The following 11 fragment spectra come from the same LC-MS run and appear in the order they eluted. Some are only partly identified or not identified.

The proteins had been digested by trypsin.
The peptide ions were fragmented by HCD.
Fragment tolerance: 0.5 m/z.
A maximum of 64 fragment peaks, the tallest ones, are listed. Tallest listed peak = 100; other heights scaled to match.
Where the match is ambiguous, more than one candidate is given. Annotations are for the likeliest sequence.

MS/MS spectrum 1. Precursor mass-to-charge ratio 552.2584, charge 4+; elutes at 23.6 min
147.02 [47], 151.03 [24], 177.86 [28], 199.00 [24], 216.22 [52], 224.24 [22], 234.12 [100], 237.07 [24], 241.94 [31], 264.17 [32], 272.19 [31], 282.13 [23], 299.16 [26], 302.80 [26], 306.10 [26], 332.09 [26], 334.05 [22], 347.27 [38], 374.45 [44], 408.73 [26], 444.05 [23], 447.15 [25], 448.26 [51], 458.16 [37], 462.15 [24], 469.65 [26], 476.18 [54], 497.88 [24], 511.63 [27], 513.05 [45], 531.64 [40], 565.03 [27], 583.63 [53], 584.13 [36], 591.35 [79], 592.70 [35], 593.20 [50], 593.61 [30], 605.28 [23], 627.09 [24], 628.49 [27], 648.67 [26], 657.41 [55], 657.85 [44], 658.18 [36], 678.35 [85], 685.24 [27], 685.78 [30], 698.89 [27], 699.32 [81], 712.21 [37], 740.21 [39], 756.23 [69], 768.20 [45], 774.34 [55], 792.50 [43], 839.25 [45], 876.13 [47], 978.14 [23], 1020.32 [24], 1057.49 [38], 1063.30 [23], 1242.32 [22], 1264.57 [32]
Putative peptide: none found

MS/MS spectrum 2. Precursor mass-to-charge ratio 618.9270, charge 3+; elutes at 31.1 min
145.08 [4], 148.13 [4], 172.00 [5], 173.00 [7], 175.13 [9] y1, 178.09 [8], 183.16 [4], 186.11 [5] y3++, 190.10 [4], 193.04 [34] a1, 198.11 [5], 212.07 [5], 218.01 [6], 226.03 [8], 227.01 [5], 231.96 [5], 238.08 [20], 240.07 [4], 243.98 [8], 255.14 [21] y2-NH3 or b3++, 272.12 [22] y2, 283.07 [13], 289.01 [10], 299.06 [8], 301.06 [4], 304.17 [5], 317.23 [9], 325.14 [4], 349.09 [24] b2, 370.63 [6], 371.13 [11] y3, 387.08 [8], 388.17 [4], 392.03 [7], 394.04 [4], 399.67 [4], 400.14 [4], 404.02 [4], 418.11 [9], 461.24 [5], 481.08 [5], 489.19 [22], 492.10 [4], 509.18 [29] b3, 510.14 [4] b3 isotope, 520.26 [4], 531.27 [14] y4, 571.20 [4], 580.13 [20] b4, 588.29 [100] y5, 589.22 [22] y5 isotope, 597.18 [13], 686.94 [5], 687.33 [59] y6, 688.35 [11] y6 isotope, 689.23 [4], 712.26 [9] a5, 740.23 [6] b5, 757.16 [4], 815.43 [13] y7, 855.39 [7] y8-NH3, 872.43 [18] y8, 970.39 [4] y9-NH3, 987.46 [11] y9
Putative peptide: [+57.0215]-YQC[+57.0215]AC[+57.0215]QDGQVGC[+57.0215]VPR
Confidence: moderate

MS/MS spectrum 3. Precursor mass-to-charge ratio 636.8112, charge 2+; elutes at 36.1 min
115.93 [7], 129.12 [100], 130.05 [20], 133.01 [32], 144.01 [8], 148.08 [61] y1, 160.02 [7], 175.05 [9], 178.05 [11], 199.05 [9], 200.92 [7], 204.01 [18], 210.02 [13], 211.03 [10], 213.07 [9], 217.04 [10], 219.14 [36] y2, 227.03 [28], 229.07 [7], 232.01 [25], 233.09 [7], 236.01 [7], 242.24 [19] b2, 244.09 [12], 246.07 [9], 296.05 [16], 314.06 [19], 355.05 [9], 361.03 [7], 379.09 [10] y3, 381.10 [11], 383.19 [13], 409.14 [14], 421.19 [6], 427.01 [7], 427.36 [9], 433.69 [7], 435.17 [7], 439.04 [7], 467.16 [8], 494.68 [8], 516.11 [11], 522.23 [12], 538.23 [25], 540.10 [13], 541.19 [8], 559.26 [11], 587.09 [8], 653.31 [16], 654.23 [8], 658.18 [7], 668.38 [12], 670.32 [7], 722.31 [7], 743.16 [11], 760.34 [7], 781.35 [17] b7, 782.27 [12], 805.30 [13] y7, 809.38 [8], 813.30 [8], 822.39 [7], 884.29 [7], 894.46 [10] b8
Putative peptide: LKPEPDTLC[+57.0215]AE
Confidence: very high

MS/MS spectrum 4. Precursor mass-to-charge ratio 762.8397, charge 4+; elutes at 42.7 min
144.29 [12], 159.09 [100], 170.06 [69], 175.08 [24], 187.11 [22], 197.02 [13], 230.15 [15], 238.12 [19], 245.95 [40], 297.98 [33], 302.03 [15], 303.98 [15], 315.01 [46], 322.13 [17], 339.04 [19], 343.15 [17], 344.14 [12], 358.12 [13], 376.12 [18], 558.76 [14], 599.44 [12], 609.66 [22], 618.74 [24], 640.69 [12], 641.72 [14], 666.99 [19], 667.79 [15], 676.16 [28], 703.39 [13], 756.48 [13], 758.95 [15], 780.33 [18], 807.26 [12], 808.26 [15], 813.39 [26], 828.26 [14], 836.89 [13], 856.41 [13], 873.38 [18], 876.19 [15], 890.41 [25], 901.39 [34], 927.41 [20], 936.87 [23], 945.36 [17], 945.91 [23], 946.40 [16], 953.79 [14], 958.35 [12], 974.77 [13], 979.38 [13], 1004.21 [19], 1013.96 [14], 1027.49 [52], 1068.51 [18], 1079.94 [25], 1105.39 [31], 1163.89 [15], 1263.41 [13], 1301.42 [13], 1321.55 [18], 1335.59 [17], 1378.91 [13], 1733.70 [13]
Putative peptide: not identified

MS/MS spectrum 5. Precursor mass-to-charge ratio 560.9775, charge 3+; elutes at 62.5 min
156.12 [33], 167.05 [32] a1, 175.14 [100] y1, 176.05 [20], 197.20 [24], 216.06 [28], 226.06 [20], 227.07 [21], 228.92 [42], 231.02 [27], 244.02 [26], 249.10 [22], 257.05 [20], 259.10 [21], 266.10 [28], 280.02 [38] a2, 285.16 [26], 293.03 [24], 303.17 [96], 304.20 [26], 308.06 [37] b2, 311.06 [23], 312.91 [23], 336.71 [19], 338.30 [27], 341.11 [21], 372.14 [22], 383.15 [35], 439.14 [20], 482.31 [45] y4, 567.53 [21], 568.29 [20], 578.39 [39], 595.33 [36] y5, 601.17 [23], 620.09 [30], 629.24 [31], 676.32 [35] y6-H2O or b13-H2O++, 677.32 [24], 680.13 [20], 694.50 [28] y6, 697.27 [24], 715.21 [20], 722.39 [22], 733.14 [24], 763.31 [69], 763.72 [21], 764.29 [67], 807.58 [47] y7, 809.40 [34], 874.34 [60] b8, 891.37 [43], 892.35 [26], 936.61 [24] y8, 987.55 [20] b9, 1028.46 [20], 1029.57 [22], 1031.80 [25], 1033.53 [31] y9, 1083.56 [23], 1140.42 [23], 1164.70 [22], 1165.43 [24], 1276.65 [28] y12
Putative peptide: [+57.0215]-HLPGADPELVLLGHR
Confidence: low
Other possibilities: H[+57.0215]LPGADPELVLLGHR, very low
Localization is not certain.

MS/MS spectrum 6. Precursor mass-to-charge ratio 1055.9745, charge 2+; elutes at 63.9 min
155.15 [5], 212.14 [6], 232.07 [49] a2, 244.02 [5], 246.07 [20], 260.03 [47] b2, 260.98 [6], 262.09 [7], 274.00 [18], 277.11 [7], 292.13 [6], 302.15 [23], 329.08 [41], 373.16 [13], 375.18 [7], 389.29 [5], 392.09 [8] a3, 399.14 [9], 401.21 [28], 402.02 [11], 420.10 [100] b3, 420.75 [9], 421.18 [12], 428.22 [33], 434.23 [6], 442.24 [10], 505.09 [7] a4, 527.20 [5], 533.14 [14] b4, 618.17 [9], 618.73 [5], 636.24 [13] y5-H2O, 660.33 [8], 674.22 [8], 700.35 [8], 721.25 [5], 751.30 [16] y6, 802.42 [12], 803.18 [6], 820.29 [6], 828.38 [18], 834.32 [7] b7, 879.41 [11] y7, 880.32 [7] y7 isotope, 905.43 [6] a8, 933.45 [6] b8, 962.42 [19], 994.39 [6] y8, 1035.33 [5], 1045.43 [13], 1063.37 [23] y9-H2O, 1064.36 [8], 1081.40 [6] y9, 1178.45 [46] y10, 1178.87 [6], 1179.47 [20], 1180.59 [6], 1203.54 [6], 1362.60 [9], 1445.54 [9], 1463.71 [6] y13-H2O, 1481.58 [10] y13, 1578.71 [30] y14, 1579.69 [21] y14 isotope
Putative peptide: C[+57.0215]VC[+57.0215]LPGFVPSDKPNYC[+57.0215]TP
Confidence: very high

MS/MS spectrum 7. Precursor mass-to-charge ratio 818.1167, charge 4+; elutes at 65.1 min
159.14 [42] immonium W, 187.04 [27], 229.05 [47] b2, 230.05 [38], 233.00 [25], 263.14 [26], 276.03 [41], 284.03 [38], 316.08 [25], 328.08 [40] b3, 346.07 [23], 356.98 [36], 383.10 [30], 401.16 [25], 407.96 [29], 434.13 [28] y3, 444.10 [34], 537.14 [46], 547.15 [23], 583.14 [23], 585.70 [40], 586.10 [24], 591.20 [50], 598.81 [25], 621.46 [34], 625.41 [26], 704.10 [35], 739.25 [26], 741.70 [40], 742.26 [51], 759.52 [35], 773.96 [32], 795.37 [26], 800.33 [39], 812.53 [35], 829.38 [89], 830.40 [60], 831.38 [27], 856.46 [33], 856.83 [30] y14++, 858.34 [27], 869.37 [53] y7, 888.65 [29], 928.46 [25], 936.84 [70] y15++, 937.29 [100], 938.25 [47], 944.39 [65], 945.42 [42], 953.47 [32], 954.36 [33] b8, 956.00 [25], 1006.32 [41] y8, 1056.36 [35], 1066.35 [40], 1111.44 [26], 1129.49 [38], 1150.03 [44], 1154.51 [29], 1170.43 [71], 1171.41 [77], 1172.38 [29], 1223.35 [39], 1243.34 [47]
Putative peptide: VEVYYDGQWGTVC[+57.0215]DDDFTIHAAH[+57.0215]VVC[+57.0215]R
Confidence: very low
Other possibilities: VEVYYDGQWGTVC[+57.0215]DDDFTIH[+57.0215]AAHVVC[+57.0215]R, very low
Localization is not certain.

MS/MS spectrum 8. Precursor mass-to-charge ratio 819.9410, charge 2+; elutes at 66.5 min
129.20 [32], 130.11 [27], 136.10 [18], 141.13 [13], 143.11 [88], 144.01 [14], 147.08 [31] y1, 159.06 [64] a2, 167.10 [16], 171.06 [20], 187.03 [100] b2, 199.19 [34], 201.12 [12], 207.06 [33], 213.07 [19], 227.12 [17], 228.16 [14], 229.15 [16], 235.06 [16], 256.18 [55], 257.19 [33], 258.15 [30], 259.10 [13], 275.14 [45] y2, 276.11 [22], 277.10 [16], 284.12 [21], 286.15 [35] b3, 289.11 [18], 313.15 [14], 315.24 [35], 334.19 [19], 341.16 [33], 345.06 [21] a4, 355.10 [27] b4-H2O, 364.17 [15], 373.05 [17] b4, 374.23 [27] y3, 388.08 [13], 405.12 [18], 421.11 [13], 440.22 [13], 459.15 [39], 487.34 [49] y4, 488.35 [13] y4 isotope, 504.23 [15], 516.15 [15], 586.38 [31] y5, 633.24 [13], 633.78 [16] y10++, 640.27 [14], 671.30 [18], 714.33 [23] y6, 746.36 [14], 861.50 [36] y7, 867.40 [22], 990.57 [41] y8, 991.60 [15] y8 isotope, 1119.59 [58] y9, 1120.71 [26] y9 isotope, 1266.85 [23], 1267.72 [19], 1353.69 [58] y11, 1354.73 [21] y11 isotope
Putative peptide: GEVSFEEFQVLVKK
Confidence: very high

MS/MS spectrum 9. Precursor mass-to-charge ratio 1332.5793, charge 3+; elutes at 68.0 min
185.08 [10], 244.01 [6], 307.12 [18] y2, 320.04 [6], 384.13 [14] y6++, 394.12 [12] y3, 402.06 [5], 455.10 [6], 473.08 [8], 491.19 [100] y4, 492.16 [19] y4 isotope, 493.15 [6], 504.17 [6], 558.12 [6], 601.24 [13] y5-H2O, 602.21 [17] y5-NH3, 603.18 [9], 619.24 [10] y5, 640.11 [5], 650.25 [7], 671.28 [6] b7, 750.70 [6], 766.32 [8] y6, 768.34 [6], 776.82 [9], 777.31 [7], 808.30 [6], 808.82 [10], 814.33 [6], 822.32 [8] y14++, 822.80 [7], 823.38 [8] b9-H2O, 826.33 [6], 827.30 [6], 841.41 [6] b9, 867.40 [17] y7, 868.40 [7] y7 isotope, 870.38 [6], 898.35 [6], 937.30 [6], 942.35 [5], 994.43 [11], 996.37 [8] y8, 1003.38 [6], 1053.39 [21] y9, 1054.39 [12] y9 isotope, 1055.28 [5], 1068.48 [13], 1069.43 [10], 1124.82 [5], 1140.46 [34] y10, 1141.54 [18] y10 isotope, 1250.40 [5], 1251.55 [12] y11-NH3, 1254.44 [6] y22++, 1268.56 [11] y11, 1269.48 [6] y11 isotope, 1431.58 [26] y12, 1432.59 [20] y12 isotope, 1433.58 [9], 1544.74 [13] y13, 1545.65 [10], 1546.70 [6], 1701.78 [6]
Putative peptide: ADPSAQTGIC[+57.0215]M[+57.0215]AVEGDNC[+57.0215]VFDGVIYQSGETFQPSC[+57.0215]K
Confidence: very low
Other possibilities: ADPSAQTGIC[+57.0215]MAVE[+57.0215]GDNC[+57.0215]VFDGVIYQSGETFQPSC[+57.0215]K, very low; [+57.0215]-ADPSAQTGIC[+57.0215]MAVEGDNC[+57.0215]VFDGVIYQSGETFQPSC[+57.0215]K, very low; ADPSAQTGIC[+57.0215]MAVEGDNC[+57.0215]VFD[+57.0215]GVIYQSGETFQPSC[+57.0215]K, very low
Localization is not certain.

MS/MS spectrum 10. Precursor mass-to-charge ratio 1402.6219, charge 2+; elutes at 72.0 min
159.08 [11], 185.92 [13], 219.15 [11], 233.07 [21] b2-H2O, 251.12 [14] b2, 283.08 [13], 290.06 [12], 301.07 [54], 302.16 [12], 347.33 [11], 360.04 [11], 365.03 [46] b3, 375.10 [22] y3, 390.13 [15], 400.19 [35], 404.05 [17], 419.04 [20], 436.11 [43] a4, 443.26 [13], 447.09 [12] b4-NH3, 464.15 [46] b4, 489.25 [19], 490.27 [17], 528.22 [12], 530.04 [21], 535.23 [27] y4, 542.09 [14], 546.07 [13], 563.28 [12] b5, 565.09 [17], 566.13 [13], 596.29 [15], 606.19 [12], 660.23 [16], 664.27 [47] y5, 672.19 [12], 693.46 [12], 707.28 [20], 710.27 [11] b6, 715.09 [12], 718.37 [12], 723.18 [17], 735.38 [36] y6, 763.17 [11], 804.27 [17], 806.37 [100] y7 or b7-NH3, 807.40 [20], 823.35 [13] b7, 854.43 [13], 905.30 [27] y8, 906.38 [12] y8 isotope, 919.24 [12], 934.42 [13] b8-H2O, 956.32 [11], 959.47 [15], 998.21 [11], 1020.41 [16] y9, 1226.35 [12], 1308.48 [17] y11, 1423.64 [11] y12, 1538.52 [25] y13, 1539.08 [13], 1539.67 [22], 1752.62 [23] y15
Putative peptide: YSNVVFLEVDVDDC[+57.0215]QDVAAEC[+57.0215]EVK via the M+1 peak
Confidence: high

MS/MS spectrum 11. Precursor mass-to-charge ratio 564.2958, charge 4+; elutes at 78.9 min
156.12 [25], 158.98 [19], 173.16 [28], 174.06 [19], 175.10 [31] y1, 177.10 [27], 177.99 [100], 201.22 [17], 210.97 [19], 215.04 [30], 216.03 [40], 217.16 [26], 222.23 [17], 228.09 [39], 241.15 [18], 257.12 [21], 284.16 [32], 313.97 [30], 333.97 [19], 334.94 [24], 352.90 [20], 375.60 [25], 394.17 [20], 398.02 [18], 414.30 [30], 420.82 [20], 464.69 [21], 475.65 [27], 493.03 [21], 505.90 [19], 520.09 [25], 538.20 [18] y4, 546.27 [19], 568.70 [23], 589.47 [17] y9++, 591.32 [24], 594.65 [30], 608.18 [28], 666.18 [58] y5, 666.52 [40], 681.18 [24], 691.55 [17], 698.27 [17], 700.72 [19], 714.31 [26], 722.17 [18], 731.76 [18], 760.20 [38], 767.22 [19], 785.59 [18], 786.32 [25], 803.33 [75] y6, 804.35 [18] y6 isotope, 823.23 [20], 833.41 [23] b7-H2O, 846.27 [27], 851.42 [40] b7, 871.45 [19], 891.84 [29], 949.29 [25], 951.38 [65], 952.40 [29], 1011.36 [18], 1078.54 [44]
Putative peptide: [+57.0215]-LEDHLEGIINIFHQYSIR
Confidence: very low
Other possibilities: LEDHLE[+57.0215]GIINIFHQYSIR, very low; LEDH[+57.0215]LEGIINIFHQYSIR, very low
Localization is not certain.